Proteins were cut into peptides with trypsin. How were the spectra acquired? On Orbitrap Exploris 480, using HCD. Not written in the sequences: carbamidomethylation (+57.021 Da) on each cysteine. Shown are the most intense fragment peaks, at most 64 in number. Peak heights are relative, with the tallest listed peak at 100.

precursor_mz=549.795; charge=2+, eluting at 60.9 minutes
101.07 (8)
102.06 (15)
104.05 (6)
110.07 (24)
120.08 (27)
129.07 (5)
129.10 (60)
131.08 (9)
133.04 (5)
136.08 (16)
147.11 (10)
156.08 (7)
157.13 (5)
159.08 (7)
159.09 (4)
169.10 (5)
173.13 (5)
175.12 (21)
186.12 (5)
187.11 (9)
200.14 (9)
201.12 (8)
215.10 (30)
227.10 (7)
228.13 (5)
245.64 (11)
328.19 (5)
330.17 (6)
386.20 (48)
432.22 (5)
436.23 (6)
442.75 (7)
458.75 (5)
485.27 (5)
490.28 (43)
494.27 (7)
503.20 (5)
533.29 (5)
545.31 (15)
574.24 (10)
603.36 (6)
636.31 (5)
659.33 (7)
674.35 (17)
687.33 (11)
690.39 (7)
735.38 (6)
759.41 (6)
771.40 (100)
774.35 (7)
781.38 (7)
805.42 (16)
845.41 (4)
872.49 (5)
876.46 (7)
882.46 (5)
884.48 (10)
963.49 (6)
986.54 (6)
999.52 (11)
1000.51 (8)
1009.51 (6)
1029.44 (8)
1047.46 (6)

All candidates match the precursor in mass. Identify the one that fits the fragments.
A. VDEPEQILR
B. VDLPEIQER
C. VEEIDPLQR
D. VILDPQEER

Candidate B: VDLPEIQER.

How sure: 0.99
Peak identities: immonium Q (101.07) | immonium E (102.06) | y1+ (175.12) | a2+ (187.11) | b2+ (215.10) | b3+ (328.19) | y6++ (386.20) | y3+ (432.22) | y7++ (442.75) | y4+ (545.31) | y5+ (674.35) | y6+ (771.40) | y7+ (884.48) | y8+ (999.52)